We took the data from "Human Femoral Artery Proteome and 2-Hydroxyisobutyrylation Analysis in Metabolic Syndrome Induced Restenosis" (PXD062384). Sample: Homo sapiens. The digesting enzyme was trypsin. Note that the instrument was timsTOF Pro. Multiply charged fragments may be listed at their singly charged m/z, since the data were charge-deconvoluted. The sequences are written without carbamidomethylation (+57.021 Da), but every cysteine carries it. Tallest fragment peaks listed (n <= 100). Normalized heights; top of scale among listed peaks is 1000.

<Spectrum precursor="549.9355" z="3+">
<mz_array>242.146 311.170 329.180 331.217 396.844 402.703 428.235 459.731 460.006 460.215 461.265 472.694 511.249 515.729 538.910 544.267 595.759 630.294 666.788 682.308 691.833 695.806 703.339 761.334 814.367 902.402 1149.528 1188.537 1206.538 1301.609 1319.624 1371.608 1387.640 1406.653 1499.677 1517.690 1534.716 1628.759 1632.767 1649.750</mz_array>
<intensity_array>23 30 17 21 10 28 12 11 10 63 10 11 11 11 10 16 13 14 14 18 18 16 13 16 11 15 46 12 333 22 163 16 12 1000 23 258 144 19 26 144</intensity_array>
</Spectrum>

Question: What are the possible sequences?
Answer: LQSIGTEN(+0.98)TEENRR
Confidence in the match: firm

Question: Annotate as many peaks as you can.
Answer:
331.217 y2
703.339 y5
402.703 y6++
460.215 y7++
1149.528 y9
1206.538 y10
1319.624 y11
1406.653 y12
1534.716 y13
242.146 b2
329.180 b3
428.235 y3-NH3
902.402 y7-NH3
515.729 y8-H2O++
1188.537 y10-H2O
1301.609 y11-H2O
1517.690 y13-NH3
311.170 b3-H2O
544.267 precursor-NH3+++

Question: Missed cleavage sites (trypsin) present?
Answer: Missed cleavage count: 1; located after R13.

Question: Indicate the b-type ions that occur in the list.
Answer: b2 and b3.

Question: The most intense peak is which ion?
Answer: Ion: y12. m/z: 1406.653. Corresponds to the last 12 residues (SIGTENTEENRR), charge 1+.

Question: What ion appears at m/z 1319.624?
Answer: The signal at m/z 1319.624 is annotated y11: the last 11 residues (IGTENTEENRR), charge 1+.